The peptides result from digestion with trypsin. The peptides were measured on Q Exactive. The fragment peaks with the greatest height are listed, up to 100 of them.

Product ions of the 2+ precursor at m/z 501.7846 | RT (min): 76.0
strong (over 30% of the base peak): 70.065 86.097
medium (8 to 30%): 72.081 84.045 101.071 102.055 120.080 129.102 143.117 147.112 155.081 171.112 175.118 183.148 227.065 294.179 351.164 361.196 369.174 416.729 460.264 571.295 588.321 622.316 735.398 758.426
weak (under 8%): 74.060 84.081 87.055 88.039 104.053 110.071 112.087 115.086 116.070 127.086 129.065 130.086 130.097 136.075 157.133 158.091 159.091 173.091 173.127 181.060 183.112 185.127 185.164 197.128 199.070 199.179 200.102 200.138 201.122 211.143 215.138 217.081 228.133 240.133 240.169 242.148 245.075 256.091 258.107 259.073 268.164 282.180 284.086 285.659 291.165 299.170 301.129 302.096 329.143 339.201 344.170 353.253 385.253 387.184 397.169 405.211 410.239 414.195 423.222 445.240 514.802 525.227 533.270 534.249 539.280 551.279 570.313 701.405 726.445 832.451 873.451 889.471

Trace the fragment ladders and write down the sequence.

The 2+ precursor ion, m/z 501.7846, has neutral mass 1001.555 Da.

Here is the y series, read from the C-terminus and starting from water plus a proton (19.018):
y1 147.112: +128.094 = K
y2 294.179: +147.067 = F
y3 423.222: +129.043 = E
y4 551.279: +128.057 = Q
y5 622.316: +71.037 = A
y6 735.398: +113.082 = L/I
y7 832.451: +97.053 = P
y8 889.471: +57.020 = G
From the final y ion to the whole peptide (MH+): 113.09 = L/I

b ladder as read from the N-terminus, with a proton (1.007) as the base:
b2 171.112: +170.105 = a gap that fits A + V, or G + L/I (order open)
b3 268.164: +97.052 = P

Result: LGPLAQEFK, 1001.555 Da (calculated). These steps cannot tell L from I.

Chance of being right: 99%
Identified fragments: 147.112: y1; 294.179: y2; 423.222: y3; 551.279: y4; 622.316: y5; 735.398: y6; 832.451: y7; 416.729: y7^2+; 889.471: y8; 445.240: y8^2+; 171.112: b2; 268.164: b3; 129.102: y1-18; 130.086: y1-17; 405.211: y3-18; 533.270: y4-18; 534.249: y4-17; 143.117: a2; 240.169: a3; 127.086: internal GP-28; 155.081: internal GP; 157.133: internal LA-28; 183.148: internal PL-28; 185.127: internal LA; 200.102: internal AQ; 211.143: internal PL; 258.107: internal QE; 282.180: internal PLA; 329.143: internal AQE; 339.201: internal GPLA; 410.239: internal PLAQ; 539.280: internal PLAQE; 70.065: imm P; 84.045: imm E-18; 84.081: imm K-17; 86.097: imm L/I; 101.071: imm Q; 102.055: imm E; 120.080: imm F
Apparently also in the isolation window: EDGLQVWR, 2+, precursor 501.75. Ions: 175.118: y1; 245.075: b2; 302.096: b3; 361.196: y2; 460.264: y3; 588.321: y4; 701.405: y5; 758.426: y6; 873.451: y7